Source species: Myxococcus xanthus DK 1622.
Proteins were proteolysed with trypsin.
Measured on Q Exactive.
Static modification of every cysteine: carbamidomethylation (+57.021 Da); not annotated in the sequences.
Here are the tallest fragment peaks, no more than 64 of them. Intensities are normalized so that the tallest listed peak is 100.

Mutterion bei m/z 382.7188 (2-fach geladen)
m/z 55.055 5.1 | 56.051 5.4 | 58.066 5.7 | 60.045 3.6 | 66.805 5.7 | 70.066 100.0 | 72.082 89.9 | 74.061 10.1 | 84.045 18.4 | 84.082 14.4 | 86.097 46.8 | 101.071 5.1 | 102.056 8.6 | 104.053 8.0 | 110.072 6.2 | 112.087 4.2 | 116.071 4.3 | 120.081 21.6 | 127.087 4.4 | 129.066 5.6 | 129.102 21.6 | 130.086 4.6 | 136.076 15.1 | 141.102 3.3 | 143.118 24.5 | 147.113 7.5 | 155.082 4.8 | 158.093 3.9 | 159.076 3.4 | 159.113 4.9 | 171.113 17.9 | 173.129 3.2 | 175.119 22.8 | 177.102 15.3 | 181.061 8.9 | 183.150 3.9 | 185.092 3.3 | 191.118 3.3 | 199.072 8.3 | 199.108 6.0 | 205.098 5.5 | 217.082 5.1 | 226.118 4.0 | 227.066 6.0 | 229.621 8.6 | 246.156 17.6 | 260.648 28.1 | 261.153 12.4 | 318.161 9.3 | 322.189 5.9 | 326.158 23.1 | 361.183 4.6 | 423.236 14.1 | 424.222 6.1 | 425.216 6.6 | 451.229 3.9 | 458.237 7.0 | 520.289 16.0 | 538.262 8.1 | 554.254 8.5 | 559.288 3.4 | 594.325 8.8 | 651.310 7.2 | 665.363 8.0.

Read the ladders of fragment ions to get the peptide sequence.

The precursor appears at m/z 382.7188 with charge 2+; its neutral mass is 763.423 Da.

From a start of water plus a proton (19.018), the y ions read from the C-terminal end:
y1 147.113: +128.095 = K
y2 261.153: +114.040 = N
y3 424.222: +163.069 = Y
y5 594.325: +170.103 = maybe A + V, or G + L/I; order not shown
y6 665.363: +71.038 = A
How far from the last y ion to MH+? 99.07 = V

The steps fix VA<170.103>YNK, where a mass stands for residues that they leave open.

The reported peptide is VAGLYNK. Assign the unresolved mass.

The gap of 170.103 is GL, calculated 170.106.
The peptide's calculated mass is 763.423 Da.

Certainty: high
Peak annotations:
147.11  y1
261.15  y2
424.22  y3
594.33  y5
665.36  y6
171.11  b2
129.10  y1-H2O
130.09  y1-NH3
143.12  a2
72.08  V immonium
84.08  K-NH3 immonium
86.10  L/I immonium
136.08  Y immonium